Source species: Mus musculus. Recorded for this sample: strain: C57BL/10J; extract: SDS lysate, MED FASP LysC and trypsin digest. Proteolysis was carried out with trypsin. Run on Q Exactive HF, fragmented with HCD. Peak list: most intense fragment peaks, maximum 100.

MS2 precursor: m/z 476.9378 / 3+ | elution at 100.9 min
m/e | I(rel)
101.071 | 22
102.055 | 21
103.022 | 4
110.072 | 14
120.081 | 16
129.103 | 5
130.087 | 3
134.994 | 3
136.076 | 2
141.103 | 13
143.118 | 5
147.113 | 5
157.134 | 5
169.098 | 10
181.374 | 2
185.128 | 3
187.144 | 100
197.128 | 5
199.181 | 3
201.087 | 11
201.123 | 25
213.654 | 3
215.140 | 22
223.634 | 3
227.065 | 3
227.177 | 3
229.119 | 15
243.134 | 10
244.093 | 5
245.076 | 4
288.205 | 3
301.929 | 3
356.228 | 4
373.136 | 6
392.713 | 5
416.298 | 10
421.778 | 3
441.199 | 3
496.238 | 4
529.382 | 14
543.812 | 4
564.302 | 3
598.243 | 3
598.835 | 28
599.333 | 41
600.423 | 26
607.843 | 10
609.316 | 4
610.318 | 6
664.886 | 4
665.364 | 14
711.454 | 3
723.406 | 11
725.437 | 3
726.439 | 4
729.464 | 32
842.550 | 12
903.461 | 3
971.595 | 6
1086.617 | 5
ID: TLQDEIEAILRK, probability 90%
Mods: none; Precursor error: -4.8 ppm; Share of listed intensity explained: 70%; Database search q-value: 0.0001; Species: Mus musculus; Precursor neutral mass: 1427.792 Da; Order not shown by the fragments: T1-L2, L10-R11
Peak identities:
a2: 187.144
y10-NH3++: 599.333
y6: 729.464
y10-H2O++: 598.835
y5: 600.423
imm Q: 101.071
b2: 215.140
imm E: 102.055
y4: 529.382
y7: 842.550
internal-EA: 201.087
y3: 416.298
y10++: 607.843
internal-EI: 243.134
internal-QDE: 373.136
y8: 971.595
internal-QD: 244.093
y1: 147.113
y9: 1086.617
y1-H2O: 129.103
b2-H2O: 197.128
internal-AI-CO: 157.134
y9++: 543.812
internal-DE: 245.076
y6-H2O++: 356.228
b4-NH3: 441.199
internal-IL: 227.177
y7++: 421.778
y1-NH3: 130.087
internal-IL-CO: 199.181
internal-DE-H2O: 227.065
y6-H2O: 711.454
internal-AI: 185.128